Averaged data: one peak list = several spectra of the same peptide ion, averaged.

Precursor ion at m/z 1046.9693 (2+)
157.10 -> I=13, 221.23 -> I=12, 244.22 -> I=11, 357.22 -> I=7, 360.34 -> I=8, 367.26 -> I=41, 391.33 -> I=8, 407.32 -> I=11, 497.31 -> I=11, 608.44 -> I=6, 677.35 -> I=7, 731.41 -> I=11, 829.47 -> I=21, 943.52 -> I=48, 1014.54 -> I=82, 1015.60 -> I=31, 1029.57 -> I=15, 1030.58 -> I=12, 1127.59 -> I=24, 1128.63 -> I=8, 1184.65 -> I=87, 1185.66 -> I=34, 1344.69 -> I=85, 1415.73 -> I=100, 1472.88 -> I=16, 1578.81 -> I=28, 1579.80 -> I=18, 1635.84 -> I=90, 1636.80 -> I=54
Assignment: VGDSVGYAC[Carbamidomethyl]GLADC[Carbamidomethyl]TSLGYK - 99%
Elemental formula: C88H137N23O32S2 | Backbone bonds with an ion: 10 of 19 | Residues the ladder does not order: V1-G2, D3-V5, D13-L17, G18-K20
Fragment assignments: y_3 = 367.26 | y_8 = 943.52 | y_9 = 1014.54 | y_10 = 1127.59 | y_11 = 1184.65 | y_12 = 1344.69 | y_13 = 1415.73 | y_14 = 1578.81 | y_15 = 1635.84 | b_2 = 157.10 | b_6-H2O = 497.31 | b_8-H2O = 731.41 | a_3 = 244.22 | y_9 isotope = 1015.60 | y_10 isotope = 1128.63 | y_11 isotope = 1185.66 | y_14 isotope = 1579.80 | y_15 isotope = 1636.80

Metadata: The sample was prepared from Zea mays. Fragmentation was carried out by HCD. The fragment scans are low resolution (about ±0.5 m/z).